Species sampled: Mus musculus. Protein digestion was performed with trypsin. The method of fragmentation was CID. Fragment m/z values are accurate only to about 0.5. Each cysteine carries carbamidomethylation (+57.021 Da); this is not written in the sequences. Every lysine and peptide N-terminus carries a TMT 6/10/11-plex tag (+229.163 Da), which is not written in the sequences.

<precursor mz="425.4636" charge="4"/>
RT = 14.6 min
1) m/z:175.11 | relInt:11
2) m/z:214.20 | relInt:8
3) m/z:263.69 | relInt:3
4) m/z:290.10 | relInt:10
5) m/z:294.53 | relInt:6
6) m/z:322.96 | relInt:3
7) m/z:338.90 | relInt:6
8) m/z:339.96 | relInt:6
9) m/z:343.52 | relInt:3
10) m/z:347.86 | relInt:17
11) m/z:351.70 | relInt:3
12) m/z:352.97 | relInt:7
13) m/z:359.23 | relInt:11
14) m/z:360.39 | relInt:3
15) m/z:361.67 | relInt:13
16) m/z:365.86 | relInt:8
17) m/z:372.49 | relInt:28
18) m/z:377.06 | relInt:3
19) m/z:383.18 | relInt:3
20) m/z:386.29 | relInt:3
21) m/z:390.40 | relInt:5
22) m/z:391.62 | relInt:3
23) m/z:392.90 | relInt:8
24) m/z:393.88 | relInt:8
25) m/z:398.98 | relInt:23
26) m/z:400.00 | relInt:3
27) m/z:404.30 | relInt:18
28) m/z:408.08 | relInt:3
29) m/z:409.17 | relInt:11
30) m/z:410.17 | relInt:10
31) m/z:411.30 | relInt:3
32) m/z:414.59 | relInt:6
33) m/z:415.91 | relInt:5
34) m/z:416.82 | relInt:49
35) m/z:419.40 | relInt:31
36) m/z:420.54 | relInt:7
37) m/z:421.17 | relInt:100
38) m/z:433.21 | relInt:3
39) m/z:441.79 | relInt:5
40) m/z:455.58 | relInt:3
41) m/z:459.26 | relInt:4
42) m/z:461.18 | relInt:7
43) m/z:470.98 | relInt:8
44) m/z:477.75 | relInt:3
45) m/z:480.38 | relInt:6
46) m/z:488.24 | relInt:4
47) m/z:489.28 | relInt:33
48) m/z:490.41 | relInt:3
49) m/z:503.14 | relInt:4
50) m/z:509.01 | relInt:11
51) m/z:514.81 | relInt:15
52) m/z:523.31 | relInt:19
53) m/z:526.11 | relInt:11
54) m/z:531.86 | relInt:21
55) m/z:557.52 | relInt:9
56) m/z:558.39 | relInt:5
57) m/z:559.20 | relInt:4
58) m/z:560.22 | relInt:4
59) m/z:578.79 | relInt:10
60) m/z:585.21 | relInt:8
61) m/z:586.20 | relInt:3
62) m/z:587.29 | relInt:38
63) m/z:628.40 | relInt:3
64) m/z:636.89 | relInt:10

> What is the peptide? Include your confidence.
LQNHCYQVHDR, probability 0.99

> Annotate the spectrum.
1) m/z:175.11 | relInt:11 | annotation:y1
2) m/z:214.20 | relInt:8 | annotation:?
3) m/z:263.69 | relInt:3 | annotation:?
4) m/z:290.10 | relInt:10 | annotation:y2
5) m/z:294.53 | relInt:6 | annotation:?
6) m/z:322.96 | relInt:3 | annotation:?
7) m/z:338.90 | relInt:6 | annotation:?
8) m/z:339.96 | relInt:6 | annotation:?
9) m/z:343.52 | relInt:3 | annotation:?
10) m/z:347.86 | relInt:17 | annotation:?
11) m/z:351.70 | relInt:3 | annotation:?
12) m/z:352.97 | relInt:7 | annotation:?
13) m/z:359.23 | relInt:11 | annotation:?
14) m/z:360.39 | relInt:3 | annotation:?
15) m/z:361.67 | relInt:13 | annotation:b4++
16) m/z:365.86 | relInt:8 | annotation:?
17) m/z:372.49 | relInt:28 | annotation:?
18) m/z:377.06 | relInt:3 | annotation:?
19) m/z:383.18 | relInt:3 | annotation:?
20) m/z:386.29 | relInt:3 | annotation:?
21) m/z:390.40 | relInt:5 | annotation:?
22) m/z:391.62 | relInt:3 | annotation:?
23) m/z:392.90 | relInt:8 | annotation:?
24) m/z:393.88 | relInt:8 | annotation:?
25) m/z:398.98 | relInt:23 | annotation:?
26) m/z:400.00 | relInt:3 | annotation:?
27) m/z:404.30 | relInt:18 | annotation:?
28) m/z:408.08 | relInt:3 | annotation:?
29) m/z:409.17 | relInt:11 | annotation:y6++ or y3-H2O
30) m/z:410.17 | relInt:10 | annotation:?
31) m/z:411.30 | relInt:3 | annotation:?
32) m/z:414.59 | relInt:6 | annotation:?
33) m/z:415.91 | relInt:5 | annotation:?
34) m/z:416.82 | relInt:49 | annotation:?
35) m/z:419.40 | relInt:31 | annotation:?
36) m/z:420.54 | relInt:7 | annotation:?
37) m/z:421.17 | relInt:100 | annotation:parent-H2O++++
38) m/z:433.21 | relInt:3 | annotation:?
39) m/z:441.79 | relInt:5 | annotation:?
40) m/z:455.58 | relInt:3 | annotation:?
41) m/z:459.26 | relInt:4 | annotation:?
42) m/z:461.18 | relInt:7 | annotation:?
43) m/z:470.98 | relInt:8 | annotation:?
44) m/z:477.75 | relInt:3 | annotation:?
45) m/z:480.38 | relInt:6 | annotation:?
46) m/z:488.24 | relInt:4 | annotation:?
47) m/z:489.28 | relInt:33 | annotation:y7++
48) m/z:490.41 | relInt:3 | annotation:?
49) m/z:503.14 | relInt:4 | annotation:?
50) m/z:509.01 | relInt:11 | annotation:b10+++ or y4-NH3
51) m/z:514.81 | relInt:15 | annotation:?
52) m/z:523.31 | relInt:19 | annotation:b6++
53) m/z:526.11 | relInt:11 | annotation:y4
54) m/z:531.86 | relInt:21 | annotation:?
55) m/z:557.52 | relInt:9 | annotation:?
56) m/z:558.39 | relInt:5 | annotation:?
57) m/z:559.20 | relInt:4 | annotation:?
58) m/z:560.22 | relInt:4 | annotation:?
59) m/z:578.79 | relInt:10 | annotation:?
60) m/z:585.21 | relInt:8 | annotation:b3
61) m/z:586.20 | relInt:3 | annotation:b3 M+1
62) m/z:587.29 | relInt:38 | annotation:b7++
63) m/z:628.40 | relInt:3 | annotation:?
64) m/z:636.89 | relInt:10 | annotation:b8++

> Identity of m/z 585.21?
m/z 585.21 corresponds to b3, i.e. the first 3 residues (LQN), charge 1+.

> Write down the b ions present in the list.
b3, b4, b6, b7 and b8.